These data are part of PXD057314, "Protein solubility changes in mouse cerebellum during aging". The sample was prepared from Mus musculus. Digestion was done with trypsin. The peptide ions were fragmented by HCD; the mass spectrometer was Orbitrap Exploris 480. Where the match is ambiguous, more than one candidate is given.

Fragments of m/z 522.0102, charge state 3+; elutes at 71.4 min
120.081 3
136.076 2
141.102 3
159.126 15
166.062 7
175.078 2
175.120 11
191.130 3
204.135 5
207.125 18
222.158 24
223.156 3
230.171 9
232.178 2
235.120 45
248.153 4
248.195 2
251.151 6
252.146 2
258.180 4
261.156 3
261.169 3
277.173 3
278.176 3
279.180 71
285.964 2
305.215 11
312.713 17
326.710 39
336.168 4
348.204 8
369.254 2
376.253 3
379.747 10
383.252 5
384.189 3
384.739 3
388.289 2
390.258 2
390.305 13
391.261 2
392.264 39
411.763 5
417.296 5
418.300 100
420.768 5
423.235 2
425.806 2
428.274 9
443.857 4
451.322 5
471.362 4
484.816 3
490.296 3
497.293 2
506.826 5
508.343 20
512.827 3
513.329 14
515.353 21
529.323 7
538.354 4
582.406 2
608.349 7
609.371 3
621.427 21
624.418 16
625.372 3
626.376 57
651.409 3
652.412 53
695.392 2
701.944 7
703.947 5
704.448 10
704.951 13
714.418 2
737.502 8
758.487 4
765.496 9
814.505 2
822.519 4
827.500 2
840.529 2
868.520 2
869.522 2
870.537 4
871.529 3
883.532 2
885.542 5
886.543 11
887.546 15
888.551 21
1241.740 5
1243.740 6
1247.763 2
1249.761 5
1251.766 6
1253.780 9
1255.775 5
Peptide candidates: {"(+304.21)-K(+304.21)ILLSPER": "90%"}
Mods: a TMTpro tag on the N-terminus and a TMTpro tag on K1; Chemical formula: C59[13C]14H128N14[15N]4O18; Explained intensity: 4%; Cleavages seen: 4 of 7; From protein: DNA-directed RNA polymerase II subunit RPB1 (Polr2a, P08775); Taxon: Mus musculus; Neutral mass: 1563.009 Da; Order not fixed by the main ion series: L3-S5, P6-E7
Peak assignments: 175.120 y1; 305.215 cleaved tag; 384.189 y3-17; 417.296 b2-17^2; 425.806 b2^2; 582.406 b5^2; 714.418 y6; 827.500 y7